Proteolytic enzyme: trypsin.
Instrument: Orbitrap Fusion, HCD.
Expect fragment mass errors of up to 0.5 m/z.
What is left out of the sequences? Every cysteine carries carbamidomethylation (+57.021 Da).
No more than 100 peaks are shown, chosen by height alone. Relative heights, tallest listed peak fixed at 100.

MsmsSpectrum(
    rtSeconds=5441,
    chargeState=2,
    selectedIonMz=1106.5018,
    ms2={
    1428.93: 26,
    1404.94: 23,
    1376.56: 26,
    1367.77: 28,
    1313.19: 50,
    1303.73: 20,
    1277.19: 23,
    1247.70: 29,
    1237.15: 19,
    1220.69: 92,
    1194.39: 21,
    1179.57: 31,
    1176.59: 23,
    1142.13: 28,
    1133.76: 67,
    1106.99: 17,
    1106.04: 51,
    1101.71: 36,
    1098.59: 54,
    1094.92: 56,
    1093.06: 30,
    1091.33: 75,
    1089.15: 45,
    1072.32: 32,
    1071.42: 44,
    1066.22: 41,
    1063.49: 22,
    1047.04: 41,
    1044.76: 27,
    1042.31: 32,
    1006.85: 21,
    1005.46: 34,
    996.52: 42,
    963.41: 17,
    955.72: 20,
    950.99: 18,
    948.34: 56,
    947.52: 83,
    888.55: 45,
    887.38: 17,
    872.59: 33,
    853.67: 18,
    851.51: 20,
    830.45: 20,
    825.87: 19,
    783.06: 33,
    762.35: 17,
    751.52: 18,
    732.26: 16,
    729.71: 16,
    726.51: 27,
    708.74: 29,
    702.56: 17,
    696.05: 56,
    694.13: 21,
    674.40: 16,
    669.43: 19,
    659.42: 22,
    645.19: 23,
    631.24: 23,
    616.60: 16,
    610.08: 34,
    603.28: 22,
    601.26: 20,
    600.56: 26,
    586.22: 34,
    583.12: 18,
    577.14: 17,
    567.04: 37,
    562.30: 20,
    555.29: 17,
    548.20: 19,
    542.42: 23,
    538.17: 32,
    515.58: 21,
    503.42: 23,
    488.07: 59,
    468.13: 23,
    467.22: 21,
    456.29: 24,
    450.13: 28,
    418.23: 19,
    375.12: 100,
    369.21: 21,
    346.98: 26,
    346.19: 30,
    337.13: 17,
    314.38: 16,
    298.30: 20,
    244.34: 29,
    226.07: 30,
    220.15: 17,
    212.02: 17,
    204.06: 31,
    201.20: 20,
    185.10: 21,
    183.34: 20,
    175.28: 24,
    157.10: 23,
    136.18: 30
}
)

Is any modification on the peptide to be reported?
Negative.

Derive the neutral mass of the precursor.
A neutral mass of 2210.989 Da follows from (m/z − 1.00728) × 2.

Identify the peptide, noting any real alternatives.
- NEMIEDIFSGEPNLSMTER	98%

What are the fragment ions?
y1-H2O (157.10), y1 (175.28), b2-H2O (226.07), b2 (244.34), b3 (375.12), b4 (488.07), b6 (732.26), y8 (947.52), y8 iso1 (948.34), y10 (1133.76), y11 (1220.69), b11-H2O (1247.70), y12 (1367.77)

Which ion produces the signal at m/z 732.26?
The peak at m/z 732.26 belongs to b6, i.e. the first 6 residues (NEMIED), charge 1+.

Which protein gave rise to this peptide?
DUF2892 domain-containing protein (BK022_04130, A0A1S1P3U5), residues 2 to 20 (not unique: other genes encoding it, 1).

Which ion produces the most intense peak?
m/z 375.12 = b3; the first 3 residues (NEM), charge 1+.